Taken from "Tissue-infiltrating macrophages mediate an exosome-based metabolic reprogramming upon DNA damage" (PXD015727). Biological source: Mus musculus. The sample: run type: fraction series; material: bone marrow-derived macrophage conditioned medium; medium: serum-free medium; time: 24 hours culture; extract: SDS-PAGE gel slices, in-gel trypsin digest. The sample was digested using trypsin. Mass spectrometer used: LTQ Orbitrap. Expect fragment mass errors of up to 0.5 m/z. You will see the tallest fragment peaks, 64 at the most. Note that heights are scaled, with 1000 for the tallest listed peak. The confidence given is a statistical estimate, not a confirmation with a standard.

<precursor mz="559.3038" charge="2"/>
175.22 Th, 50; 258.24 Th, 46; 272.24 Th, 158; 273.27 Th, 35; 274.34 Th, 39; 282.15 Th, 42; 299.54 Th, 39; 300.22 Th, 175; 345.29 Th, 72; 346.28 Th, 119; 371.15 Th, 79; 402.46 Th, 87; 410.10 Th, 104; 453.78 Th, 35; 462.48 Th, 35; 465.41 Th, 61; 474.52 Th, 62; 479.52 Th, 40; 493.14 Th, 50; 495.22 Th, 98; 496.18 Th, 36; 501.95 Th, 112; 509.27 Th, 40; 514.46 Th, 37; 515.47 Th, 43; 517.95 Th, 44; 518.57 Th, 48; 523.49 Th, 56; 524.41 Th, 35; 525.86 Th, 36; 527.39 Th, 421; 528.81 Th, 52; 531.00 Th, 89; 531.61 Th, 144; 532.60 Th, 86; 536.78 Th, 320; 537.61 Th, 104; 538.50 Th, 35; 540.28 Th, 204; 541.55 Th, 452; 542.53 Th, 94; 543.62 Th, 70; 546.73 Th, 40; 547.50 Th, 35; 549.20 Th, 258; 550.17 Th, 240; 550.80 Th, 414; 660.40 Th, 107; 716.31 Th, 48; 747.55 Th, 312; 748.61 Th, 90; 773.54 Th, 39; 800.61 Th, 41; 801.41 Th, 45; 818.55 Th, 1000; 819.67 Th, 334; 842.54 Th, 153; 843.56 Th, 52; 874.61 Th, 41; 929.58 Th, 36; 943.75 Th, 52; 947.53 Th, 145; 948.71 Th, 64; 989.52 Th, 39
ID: (cam)-LEASEEKVR
Confidence in the match: 75%
Lower-ranked matches: other - 25%
Fragment ions: 175.22 -> y1, 274.34 -> y2, 402.46 -> y3, 531.61 -> y4, 660.40 -> y5, 747.55 -> y6, 818.55 -> y7, 410.10 -> y7++, 947.53 -> y8, 474.52 -> y8++, 300.22 -> b2, 371.15 -> b3, 716.31 -> b6, 943.75 -> b8, 514.46 -> y4-NH3, 800.61 -> y7-H2O, 801.41 -> y7-NH3, 929.58 -> y8-H2O, 282.15 -> b2-H2O, 272.24 -> a2, 748.61 -> y6 M+1, 819.67 -> y7 M+1, 948.71 -> y8 M+1